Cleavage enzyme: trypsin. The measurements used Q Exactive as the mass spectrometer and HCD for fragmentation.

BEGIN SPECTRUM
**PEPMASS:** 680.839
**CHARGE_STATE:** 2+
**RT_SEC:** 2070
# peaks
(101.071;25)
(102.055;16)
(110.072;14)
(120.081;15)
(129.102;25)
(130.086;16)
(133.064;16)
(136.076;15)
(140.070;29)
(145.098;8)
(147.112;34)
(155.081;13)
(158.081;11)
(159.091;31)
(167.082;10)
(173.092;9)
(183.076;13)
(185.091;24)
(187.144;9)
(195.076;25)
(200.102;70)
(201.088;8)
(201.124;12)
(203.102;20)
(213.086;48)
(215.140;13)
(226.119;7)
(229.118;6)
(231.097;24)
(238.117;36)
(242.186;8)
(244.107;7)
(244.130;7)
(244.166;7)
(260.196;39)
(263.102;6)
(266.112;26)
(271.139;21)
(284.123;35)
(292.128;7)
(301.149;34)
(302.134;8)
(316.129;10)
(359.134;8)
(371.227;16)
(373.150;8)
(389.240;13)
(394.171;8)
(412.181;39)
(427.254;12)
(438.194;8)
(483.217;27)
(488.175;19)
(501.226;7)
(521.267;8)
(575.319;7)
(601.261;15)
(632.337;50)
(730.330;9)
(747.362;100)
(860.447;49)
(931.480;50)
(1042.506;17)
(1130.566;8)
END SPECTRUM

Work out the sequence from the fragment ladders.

At charge 2+, a precursor m/z of 680.839 gives a neutral mass of 1359.663 Da.

Start at 19.018 (water plus a proton) and follow the y series from the C-terminus:
y1 147.112: +128.094 = K
y2 260.196: +113.084 = L/I
y3 389.240: +129.044 = E
y4 575.319: +186.079 = W
y5 632.337: +57.018 = G
y6 747.362: +115.025 = maybe D
y7 860.447: +113.085 = L/I
y8 931.480: +71.033 = A
y10 1130.566: +199.086 = possibly A + Q (order not shown)
The whole peptide (MH+) lies 230.10 above the last y ion, matching possibly E + T, or M + V (order not shown)

b-ion ladder, read starting at the N-terminus, from a single proton (1.007):
b2 231.097: +230.090 = possibly E + T, or M + V (order not shown)
b3 302.134: +71.037 = A
b5 501.226: +199.092 = possibly A + Q (order not shown)

Given the precursor mass, the b ion at 302.134 and the y ion at 931.480 break bonds that are 128.06 apart: Q

What the steps support is {230.090}AQAL{115.025}GWELK; they leave the rest open. Any L could be I.

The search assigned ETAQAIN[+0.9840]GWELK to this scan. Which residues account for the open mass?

230.090: ET, 230.090 by calculation
115.025: N[+0.9840], 115.027 by calculation
Its calculated mass is 1359.667 Da, and the precursor gives 1359.663.

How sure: 0.99
Peaks accounted for: 101.07 (immonium Q), 102.06 (a1), 129.10 (y1-18), 130.09 (y1-17), 145.10 (int(TA-28)), 147.11 (y1), 155.08 (int(TA-18)), 159.09 (immonium W), 173.09 (int(TA)), 200.10 (int(AQ)), 201.12 (int(IN[+0.9840]-28)), 203.10 (a2), 213.09 (b2-18), 229.12 (int(IN[+0.9840])), 231.10 (b2), 242.19 (y2-18), 244.11 (int(GW)), 260.20 (y2), 271.14 (int(AQA)), 284.12 (b3-18), 301.15 (int(TAQ)), 302.13 (b3), 316.13 (int(WE)), 359.13 (int(N[+0.9840]GW)), 371.23 (y3-18), 373.15 (int(GWE)), 389.24 (y3), 412.18 (b4-18), 483.22 (b5-18), 488.18 (int(N[+0.9840]GWE)), 501.23 (b5), 521.27 (y9-18^2), 575.32 (y4), 632.34 (y5), 730.33 (y6-17), 747.36 (y6), 860.45 (y7), 931.48 (y8), 1042.51 (y9-17), 1130.57 (y10)